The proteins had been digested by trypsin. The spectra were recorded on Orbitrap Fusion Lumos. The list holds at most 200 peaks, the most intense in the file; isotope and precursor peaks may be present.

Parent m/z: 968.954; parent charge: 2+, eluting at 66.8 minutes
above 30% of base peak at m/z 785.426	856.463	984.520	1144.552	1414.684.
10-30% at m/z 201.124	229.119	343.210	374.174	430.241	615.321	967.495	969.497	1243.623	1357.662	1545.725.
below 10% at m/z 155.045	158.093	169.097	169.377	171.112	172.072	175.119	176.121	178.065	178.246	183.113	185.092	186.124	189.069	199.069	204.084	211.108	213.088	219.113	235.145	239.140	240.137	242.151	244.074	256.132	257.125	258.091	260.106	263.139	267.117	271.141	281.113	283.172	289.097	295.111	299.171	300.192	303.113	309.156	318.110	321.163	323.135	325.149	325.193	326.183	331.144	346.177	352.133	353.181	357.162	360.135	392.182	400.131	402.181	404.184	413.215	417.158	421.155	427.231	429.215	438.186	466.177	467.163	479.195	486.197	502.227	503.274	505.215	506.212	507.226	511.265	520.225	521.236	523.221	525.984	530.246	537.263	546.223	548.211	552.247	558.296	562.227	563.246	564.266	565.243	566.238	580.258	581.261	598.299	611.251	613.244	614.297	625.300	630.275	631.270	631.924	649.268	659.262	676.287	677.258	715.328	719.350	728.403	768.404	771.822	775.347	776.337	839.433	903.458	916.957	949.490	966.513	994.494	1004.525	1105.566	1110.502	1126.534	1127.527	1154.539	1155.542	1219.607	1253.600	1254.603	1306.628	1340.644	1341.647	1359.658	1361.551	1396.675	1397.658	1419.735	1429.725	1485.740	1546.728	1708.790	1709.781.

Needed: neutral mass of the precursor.
The value is 1935.893 Da, the product of (m/z − 1.00728) and 2.

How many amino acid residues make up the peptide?
18 amino acid residues.

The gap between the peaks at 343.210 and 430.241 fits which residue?
The match is serine (S): gap 87.031, residue mass 87.032.

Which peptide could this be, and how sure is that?
  EVYMGNVC[+57.0215]QAGLGQSPAR (0.99)

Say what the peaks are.
175.119 is y1 +R, 343.210 is y3 +PA, 430.241 is y4 +S, 558.296 is y5 +Q, 615.321 is y6 +G, 728.403 is y7 +L, 785.426 is y8 +G, 856.463 is y9 +A, 984.520 is y10 +Q, 1144.552 is y11 +C[+57.0215], 1243.623 is y12 +V, 1357.662 is y13 +N, 1414.684 is y14 +G, 1545.725 is y15 +M, 1708.790 is y16 +Y, 229.119 is b2 +EV, 392.182 is b3 +Y, 523.221 is b4 +M, 158.093 is y1-NH3, 326.183 is y3-NH3, 413.215 is y4-NH3, 598.299 is y6-NH3, 768.404 is y8-NH3, 839.433 is y9-NH3, 966.513 is y10-H2O, 1126.534 is y11-H2O, 1127.527 is y11-NH3, 564.266 is y11-NH3++, 1340.644 is y13-NH3, 1396.675 is y14-H2O, 1397.658 is y14-NH3, 211.108 is b2-H2O, 374.174 is b3-H2O, 505.215 is b4-H2O, 562.227 is b5-H2O, 677.258 is b6-NH3, 775.347 is b7-H2O, 201.124 is a2, 169.097 is PA internal, 171.112 is GL internal, 172.072 is GN internal, 185.092 is SP internal, 189.069 is MG internal, 235.145 is VY-CO internal, 242.151 is AGL internal, 257.125 is QAG internal, 260.106 is VC[+57.0215] internal, 263.139 is VY internal, 267.117 is YM-CO internal, 271.141 is GNV internal, 289.097 is C[+57.0215]Q internal, 295.111 is YM internal, 299.171 is LGQ internal, 303.113 is MGN internal, 352.133 is YMG internal, 360.135 is C[+57.0215]QA internal, 402.181 is MGNV internal, 417.158 is C[+57.0215]QAG internal, 466.177 is YMGN internal, 176.121 is y1 13C, 1341.647 is y13-NH3 13C, 1546.728 is y15 13C, 1709.781 is y16 13C

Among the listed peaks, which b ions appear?
b2, b3 and b4.

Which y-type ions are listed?
y1, y3, y4, y5, y6, y7, y8, y9, y10, y11, y12, y13, y14, y15 and y16.

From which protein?
acetyl-CoA C-acetyltransferase (g.36314, A0A1B6GLL4, Cuerna arida), residues 72 to 89; number of other genes with the same peptide: 1.

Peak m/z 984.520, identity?
The ion observed at m/z 984.520 is y10. It represents the last 10 residues (QAGLGQSPAR), charge 1+.